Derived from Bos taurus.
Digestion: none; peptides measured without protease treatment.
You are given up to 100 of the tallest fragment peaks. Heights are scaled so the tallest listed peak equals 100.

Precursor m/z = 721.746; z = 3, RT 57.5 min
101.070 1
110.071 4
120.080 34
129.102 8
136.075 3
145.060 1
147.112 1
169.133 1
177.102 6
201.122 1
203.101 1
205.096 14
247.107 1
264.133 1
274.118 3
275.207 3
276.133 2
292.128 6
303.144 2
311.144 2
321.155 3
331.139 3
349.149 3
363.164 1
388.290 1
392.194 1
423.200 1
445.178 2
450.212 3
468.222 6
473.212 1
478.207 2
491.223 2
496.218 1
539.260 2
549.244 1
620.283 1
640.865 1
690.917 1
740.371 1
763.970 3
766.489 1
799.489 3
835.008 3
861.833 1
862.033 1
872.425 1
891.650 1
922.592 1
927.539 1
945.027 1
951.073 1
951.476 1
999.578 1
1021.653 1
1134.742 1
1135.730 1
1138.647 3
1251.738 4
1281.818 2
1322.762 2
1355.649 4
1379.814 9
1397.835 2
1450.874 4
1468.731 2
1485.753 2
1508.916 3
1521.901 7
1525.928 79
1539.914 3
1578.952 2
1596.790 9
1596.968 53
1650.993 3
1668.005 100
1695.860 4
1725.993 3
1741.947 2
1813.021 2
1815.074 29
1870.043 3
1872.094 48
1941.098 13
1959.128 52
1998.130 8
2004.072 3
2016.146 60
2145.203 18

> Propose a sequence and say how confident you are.
FGSGFAAPFFIVRHQLLKK, probability 0.99

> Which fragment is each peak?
{"y14+": 1668.005, "y12+": 1525.928, "y18+": 2016.146, "y13+": 1596.968, "y17+": 1959.128, "y16+": 1872.094, "immonium F": 120.080, "y15+": 1815.074, "b2+": 205.096, "y1-H2O+": 129.102, "y18-H2O+": 1998.130, "a5+": 468.222, "a2+": 177.102, "b3+": 292.128, "immonium H": 110.071, "y12-NH3+": 1508.916, "y2+": 275.207, "b4-H2O+": 331.139, "b4+": 349.149, "a4+": 321.155, "b3-H2O+": 274.118, "y10+": 1281.818, "int. GFA": 276.133, "b5-H2O+": 478.207, "b6-H2O+": 549.244, "int. PFF": 392.194, "y3+": 388.290, "y9+": 1134.742, "b5+": 496.218, "y8+": 1021.653, "y7+": 922.592, "int. SGFA": 363.164, "immonium Q": 101.070, "y1+": 147.112, "b7-H2O+": 620.283, "y6+": 766.489, "a3+": 264.133, "int. GS": 145.060, "y18-H2O++": 999.578}

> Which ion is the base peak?
The identity of the m/z 1668.005 peak is y14+: the last 14 residues (AAPFFIVRHQLLKK), charge 1+.

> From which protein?
Cytochrome c oxidase subunit 7C, mitochondrial (COX7C, P00430), residues 45 to 63; number of other genes with the same peptide: 1.

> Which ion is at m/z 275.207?
At m/z 275.207: y2+, corresponding to the last 2 residues (KK), charge 1+.

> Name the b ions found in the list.
b2, b3, b4 and b5.